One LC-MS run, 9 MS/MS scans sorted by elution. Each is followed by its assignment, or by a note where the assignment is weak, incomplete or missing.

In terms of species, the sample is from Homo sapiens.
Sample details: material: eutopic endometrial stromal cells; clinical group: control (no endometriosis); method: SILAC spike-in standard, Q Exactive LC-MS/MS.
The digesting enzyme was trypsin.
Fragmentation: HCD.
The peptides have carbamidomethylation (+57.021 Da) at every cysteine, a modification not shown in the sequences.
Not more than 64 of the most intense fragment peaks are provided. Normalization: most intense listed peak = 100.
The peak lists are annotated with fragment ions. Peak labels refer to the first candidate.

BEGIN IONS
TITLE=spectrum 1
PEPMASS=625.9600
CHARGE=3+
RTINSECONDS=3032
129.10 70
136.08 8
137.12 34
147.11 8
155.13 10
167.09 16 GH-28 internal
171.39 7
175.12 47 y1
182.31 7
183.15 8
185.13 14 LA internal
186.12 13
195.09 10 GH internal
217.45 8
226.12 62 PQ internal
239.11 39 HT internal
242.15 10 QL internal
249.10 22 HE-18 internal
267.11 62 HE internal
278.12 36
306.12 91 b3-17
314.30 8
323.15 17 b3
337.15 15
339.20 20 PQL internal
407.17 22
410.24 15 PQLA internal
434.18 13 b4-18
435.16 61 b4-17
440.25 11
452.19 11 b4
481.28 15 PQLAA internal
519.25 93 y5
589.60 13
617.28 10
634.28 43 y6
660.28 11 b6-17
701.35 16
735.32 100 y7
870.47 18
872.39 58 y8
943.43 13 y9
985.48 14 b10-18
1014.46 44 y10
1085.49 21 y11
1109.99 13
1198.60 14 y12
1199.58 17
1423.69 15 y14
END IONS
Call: QGHEPQLAAAHTDGASER isolated at M+1, 0.90
Elemental formula: C76H119N27O29 | Theoretical neutral mass: 1873.8667 Da

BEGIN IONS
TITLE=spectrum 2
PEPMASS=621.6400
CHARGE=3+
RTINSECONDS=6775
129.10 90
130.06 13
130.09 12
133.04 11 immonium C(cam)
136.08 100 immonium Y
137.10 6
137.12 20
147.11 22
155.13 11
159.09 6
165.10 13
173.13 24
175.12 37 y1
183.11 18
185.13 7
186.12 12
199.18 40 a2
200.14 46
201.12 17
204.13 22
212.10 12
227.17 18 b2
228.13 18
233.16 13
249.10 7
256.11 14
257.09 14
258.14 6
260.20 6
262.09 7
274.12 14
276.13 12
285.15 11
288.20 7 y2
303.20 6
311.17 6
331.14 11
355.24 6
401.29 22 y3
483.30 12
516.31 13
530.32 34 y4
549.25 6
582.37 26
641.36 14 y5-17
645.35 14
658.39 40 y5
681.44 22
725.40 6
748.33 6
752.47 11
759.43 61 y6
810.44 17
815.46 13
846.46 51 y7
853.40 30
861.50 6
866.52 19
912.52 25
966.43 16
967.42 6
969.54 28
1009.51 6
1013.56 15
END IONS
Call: IIQHCSN(deam)YSTQELLR, 0.45; alternatively IIQ(deam)HCSNYSTQELLR, 0.30; alternatively IIQHCSNYSTQELLR isolated at M+1, 0.20

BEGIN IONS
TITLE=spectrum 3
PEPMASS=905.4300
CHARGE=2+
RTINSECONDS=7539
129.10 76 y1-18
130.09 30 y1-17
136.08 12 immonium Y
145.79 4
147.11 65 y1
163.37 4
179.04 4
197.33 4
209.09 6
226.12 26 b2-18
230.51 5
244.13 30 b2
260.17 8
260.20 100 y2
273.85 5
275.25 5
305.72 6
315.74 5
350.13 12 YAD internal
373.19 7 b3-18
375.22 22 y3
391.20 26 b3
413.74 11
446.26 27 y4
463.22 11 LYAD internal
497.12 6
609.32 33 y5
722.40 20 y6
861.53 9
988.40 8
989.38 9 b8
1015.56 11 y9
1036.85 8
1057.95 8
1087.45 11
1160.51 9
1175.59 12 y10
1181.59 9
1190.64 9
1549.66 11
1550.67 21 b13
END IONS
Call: DKFN(deam)ECGHVLYADIK, 0.60; alternatively DKFNECGHVLYADIK isolated at M+1, 0.40

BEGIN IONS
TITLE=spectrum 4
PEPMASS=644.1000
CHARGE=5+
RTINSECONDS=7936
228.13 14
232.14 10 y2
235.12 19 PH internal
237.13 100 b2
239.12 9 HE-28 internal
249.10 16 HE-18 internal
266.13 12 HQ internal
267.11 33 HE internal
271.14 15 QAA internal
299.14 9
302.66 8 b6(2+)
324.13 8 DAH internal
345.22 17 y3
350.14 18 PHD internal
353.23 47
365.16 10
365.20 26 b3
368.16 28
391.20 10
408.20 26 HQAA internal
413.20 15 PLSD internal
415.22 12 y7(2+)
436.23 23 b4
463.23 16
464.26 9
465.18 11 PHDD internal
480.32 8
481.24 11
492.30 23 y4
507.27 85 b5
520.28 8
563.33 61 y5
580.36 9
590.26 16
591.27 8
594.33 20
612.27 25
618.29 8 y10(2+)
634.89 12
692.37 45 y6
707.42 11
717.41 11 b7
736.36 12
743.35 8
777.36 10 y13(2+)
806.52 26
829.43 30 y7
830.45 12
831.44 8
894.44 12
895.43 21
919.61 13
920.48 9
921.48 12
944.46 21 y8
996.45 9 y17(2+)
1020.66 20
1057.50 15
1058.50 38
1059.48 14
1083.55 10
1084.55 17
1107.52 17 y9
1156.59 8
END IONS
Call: VHQAAPLSDAPHDDAHGNFQYDHEAFLGR isolated at M+1, 0.90
Elemental formula: C141H199N43O45 | Theoretical neutral mass: 3214.4605 Da

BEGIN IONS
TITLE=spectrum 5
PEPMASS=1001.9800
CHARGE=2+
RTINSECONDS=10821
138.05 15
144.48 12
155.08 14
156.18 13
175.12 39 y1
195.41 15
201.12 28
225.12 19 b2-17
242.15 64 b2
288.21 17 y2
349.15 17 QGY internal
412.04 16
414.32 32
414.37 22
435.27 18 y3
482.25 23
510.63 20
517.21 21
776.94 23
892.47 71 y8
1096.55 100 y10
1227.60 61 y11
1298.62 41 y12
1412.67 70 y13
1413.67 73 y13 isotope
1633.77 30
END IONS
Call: LQQGYNAMGFSQGGQFLR isolated at M+1, 0.50; alternatively LQQGYN(deam)AMGFSQGGQFLR, 0.25; alternatively LQQ(deam)GYNAMGFSQGGQFLR, 0.15

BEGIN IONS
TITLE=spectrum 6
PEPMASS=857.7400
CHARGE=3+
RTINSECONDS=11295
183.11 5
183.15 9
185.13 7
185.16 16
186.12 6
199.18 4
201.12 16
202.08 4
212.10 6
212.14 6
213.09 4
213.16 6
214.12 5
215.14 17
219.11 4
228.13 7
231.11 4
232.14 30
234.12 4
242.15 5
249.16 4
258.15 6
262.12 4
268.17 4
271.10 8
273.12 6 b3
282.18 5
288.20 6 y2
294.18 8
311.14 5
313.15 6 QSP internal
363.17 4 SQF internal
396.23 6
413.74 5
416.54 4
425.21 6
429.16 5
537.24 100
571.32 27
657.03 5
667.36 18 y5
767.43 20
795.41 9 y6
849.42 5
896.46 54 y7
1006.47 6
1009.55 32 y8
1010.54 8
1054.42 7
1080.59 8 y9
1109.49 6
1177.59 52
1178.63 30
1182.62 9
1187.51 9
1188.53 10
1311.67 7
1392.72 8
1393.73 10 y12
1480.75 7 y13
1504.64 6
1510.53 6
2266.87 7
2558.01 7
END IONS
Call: GSQFAYGDHQSPN(deam)TAITQMTFLR, 0.45; alternatively GSQFAYGDHQSPNTAITQMTFLR isolated at M+1, 0.40

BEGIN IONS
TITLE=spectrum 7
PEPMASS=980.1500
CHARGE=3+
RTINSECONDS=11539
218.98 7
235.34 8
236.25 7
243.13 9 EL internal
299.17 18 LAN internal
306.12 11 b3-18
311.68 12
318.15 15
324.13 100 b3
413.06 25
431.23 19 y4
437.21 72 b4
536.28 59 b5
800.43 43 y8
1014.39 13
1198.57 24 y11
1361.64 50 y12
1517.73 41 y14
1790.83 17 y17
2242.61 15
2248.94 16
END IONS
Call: GHELVLANIAESDAGVYTCHAANLAGQR isolated at M+1, 0.90
Elemental formula: C124H197N39O42S | Theoretical neutral mass: 2936.4199 Da

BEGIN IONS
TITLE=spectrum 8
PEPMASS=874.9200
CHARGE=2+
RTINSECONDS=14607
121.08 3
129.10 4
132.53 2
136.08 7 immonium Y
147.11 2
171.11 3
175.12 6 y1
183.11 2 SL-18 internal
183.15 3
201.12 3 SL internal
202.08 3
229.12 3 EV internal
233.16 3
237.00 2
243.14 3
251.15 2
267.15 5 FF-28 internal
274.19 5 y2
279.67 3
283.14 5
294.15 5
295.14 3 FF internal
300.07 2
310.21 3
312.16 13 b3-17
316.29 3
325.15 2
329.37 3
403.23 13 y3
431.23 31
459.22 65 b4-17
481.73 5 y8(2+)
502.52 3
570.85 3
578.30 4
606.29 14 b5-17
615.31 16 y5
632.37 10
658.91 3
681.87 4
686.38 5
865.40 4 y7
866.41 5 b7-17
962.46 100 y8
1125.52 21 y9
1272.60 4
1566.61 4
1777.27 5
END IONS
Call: QSLFFYPSYPDEVR isolated at M+1, 0.90
Elemental formula: C83H114N18O24 | Theoretical neutral mass: 1746.8253 Da

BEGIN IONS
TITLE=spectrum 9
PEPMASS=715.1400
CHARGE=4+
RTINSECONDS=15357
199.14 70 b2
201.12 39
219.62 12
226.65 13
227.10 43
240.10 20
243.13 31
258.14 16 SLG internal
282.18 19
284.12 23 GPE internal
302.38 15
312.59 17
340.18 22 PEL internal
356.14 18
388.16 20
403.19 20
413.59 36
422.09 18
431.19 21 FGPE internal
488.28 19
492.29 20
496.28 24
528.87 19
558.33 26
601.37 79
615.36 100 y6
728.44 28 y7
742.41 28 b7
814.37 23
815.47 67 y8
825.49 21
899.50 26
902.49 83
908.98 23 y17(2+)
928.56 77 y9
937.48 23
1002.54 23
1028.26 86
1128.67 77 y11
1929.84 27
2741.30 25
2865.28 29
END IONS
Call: VVFGPELVSLGPEEQ(deam)FTVLSLSAGRPK, 0.80; alternatively VVFGPELVSLGPEEQFTVLSLSAGRPK isolated at M+1, 0.10